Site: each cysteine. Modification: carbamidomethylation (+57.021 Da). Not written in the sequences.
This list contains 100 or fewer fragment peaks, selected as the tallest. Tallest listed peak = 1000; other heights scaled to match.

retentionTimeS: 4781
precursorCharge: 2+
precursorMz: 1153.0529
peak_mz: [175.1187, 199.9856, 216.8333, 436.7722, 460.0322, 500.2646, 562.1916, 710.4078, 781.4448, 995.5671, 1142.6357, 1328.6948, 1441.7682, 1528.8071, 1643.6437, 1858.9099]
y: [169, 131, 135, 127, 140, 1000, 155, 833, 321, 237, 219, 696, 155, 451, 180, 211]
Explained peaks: 175.1187: y1, 500.2646: y4, 562.1916: b5, 710.4078: y6, 781.4448: y7, 995.5671: y9, 1142.6357: y10, 1328.6948: y12, 1441.7682: y13, 1528.8071: y14, 1858.9099: y17
Best match: TNCADNTSLGEFTLAPIPPMR
Match confidence: 0.99
Modifications: only the fixed ones
Formula: C98H157N27O33S2
Monoisotopic mass: 2304.0879 Da
Share of listed intensity explained: 86%
Backbone bonds with an ion: 11 of 20
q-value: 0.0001
From protein: Endoplasmic reticulum chaperone BIP (ASPBRDRAFT_42852, A0A1L9UIM5)
Organism: Aspergillus brasiliensis
Observed mass: 2304.091 Da
Residues the ladder does not order: T1-A4, N6-T7, G10-E11, T13-L14, P16-I17, P18-M20

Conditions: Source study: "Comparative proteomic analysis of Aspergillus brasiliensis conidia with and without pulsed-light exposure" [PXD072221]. The sample derives from Aspergillus brasiliensis CBS 101740. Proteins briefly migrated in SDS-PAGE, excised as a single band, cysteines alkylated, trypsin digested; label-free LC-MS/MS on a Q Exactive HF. Recorded for this sample: strain: CBS 101740; material: conidia; treatment: untreated control; dose: 0 J/cm2. The digest was prepared with trypsin. Recorded on Q Exactive HF.